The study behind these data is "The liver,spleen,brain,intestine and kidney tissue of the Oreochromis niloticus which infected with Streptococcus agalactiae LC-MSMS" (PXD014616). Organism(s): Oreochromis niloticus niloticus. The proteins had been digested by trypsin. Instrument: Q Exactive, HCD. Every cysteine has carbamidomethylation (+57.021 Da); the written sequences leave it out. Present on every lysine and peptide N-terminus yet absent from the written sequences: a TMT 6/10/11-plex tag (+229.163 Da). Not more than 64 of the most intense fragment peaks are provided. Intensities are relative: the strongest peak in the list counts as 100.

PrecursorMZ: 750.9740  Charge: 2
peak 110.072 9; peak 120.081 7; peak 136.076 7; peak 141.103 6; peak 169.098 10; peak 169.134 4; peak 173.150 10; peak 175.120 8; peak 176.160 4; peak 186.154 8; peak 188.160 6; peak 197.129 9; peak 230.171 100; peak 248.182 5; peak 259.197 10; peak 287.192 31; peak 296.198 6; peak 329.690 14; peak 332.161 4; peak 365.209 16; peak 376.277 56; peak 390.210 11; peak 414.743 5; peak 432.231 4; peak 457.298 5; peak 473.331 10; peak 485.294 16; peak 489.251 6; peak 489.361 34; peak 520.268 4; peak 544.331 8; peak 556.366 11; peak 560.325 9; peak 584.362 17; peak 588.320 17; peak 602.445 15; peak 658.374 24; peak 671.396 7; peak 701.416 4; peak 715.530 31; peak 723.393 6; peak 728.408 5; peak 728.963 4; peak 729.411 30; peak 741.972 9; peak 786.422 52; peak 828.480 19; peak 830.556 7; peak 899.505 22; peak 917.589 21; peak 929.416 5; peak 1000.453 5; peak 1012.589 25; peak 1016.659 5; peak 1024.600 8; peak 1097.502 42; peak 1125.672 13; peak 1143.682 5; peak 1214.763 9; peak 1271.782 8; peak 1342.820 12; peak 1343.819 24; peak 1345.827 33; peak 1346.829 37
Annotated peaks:
230.171 → intact tag
376.277 → y1
786.422 → b6
489.361 → y2
715.530 → y4
287.192 → b1
1012.589 → b8
899.505 → b7
917.589 → y6
584.362 → b4
485.294 → b3
602.445 → y3
1125.672 → b9
556.366 → a4
259.197 → a1
1214.763 → y9
741.972 → parent-H2O²⁺
830.556 → y5
671.396 → b5
457.298 → a3
1016.659 → y7
Best candidate: GPTVSDLILK
Probability correct: 99%
Competing matches: -
Formula: C63[13C]8H123N13[15N]2O19; Monoisotopic mass: 1499.9329 Da; Precursor error: +0.4 ppm; Explained intensity: 51%; Backbone bonds with an ion: 8 of 9; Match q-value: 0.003; Protein match: Si:ch211-103n10.5 (A0A669DER9); Protein positions: 29-38; Species: Oreochromis niloticus; Neutral mass: 1499.933 Da; Specificity: one end was not made by the enzyme